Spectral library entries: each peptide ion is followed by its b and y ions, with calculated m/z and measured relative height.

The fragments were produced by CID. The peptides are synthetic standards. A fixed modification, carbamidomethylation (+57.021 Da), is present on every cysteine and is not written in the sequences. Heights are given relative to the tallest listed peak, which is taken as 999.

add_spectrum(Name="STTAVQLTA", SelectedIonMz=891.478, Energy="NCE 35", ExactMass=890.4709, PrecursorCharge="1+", peaks=[(432.245,170,"y4"),(460.240,70,"b5"),(531.314,60,"y5"),(588.299,150,"b6"),(602.351,20,"y6"),(701.383,919,"b7"),(703.398,110,"y7"),(802.430,999,"b8")])

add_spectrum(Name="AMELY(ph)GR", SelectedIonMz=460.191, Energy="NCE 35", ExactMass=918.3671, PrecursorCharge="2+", peaks=[(175.119,400,"y1"),(203.085,500,"b2"),(232.140,120,"y2"),(332.127,340,"b3"),(359.152,330,"y5^2"),(424.672,260,"y6^2"),(445.212,240,"b4"),(475.170,639,"y3"),(588.254,759,"y4"),(688.241,100,"b5"),(717.297,999,"y5"),(745.263,20,"b6")])

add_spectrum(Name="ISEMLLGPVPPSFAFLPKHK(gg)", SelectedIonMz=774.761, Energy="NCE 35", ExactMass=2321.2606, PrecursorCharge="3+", peaks=[(261.156,20,"y1"),(312.185,10,"y4^2"),(330.166,30,"b3"),(398.215,30,"y2"),(442.261,10,"y6^2"),(461.206,60,"b4"),(574.291,180,"b5"),(594.830,10,"y9^2"),(623.362,60,"y4"),(643.356,20,"y10^2"),(687.375,260,"b6"),(691.883,999,"y11^2"),(736.446,60,"y5"),(741.417,30,"y12^2"),(744.396,310,"b7"),(789.943,400,"y13^2"),(818.454,919,"y14^2"),(841.449,10,"b8"),(874.996,639,"y15^2"),(883.515,70,"y6"),(931.538,70,"y16^2"),(940.517,50,"b9"),(954.552,10,"y7"),(997.058,30,"y17^2"),(1031.563,20,"b19^2"),(1061.579,20,"y18^2"),(1101.620,10,"y8"),(1382.758,20,"y11")])

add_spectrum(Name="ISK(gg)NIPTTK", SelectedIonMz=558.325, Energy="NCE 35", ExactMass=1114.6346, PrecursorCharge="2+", peaks=[(201.123,20,"b2"),(248.160,40,"y2"),(349.208,60,"y3"),(443.261,90,"b3"),(446.261,999,"y4"),(458.267,400,"y7^2"),(501.783,609,"y8^2"),(670.388,519,"b5"),(673.388,290,"y6"),(767.441,30,"b6"),(868.489,30,"b7"),(915.526,90,"y7"),(969.536,40,"b8"),(1002.558,60,"y8")])

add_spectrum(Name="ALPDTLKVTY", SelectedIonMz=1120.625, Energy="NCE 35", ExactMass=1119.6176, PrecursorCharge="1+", peaks=[(498.256,50,"b5"),(510.292,60,"y4"),(611.340,190,"b6"),(623.376,20,"y5"),(724.424,60,"y6"),(739.435,60,"b7"),(838.503,999,"b8"),(839.451,30,"y7"),(936.504,220,"y8"),(939.551,829,"b9")])

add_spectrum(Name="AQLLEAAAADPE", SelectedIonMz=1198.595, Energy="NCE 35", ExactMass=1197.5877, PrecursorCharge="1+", peaks=[(555.314,30,"b5"),(573.251,10,"y6"),(626.351,60,"b6"),(697.388,170,"b7"),(768.425,340,"b8"),(839.462,529,"b9"),(954.489,999,"b10"),(1051.542,10,"b11")])

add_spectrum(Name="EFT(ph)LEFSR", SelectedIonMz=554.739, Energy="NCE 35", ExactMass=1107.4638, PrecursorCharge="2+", peaks=[(175.119,60,"y1"),(262.151,240,"y2"),(277.118,50,"b2"),(326.177,20,"y5^2"),(409.219,989,"y3"),(416.684,30,"y6^2"),(458.132,70,"b3"),(490.218,100,"y7^2"),(538.262,999,"y4"),(571.216,10,"b4"),(651.346,110,"y5"),(700.259,50,"b5"),(832.360,90,"y6"),(979.428,20,"y7")])

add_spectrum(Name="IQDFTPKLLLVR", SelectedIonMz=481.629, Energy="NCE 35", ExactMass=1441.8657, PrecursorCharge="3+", peaks=[(242.150,120,"b2"),(250.681,10,"y4^2"),(357.177,60,"b3"),(371.271,10,"y6^2"),(387.271,10,"y3"),(419.797,70,"y7^2"),(470.321,70,"y8^2"),(472.266,70,"b8^2"),(504.245,60,"b4"),(543.855,180,"y9^2"),(601.369,999,"y10^2"),(605.293,20,"b5"),(634.884,10,"b11^2"),(665.398,270,"y11^2"),(838.587,30,"y7")])

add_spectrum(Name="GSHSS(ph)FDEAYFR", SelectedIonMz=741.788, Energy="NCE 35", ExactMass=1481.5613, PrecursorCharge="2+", peaks=[(282.120,180,"b3"),(322.187,200,"y2"),(342.113,20,"b6^2"),(369.152,120,"b4"),(400.682,10,"y6^2"),(464.148,20,"b8^2"),(474.217,20,"y7^2"),(485.251,250,"y3"),(499.666,20,"b9^2"),(536.150,50,"b5"),(556.288,340,"y4"),(557.716,110,"y8^2"),(581.198,30,"b10^2"),(601.232,20,"y9^2"),(654.732,50,"b11^2"),(669.761,999,"y10^2"),(683.219,60,"b6"),(685.330,539,"y5"),(713.277,230,"y11^2"),(798.245,170,"b7"),(800.357,250,"y6"),(927.288,100,"b8"),(947.426,260,"y7"),(998.325,100,"b9"),(1114.424,130,"y8"),(1161.388,100,"b10"),(1201.456,160,"y9"),(1308.457,40,"b11")])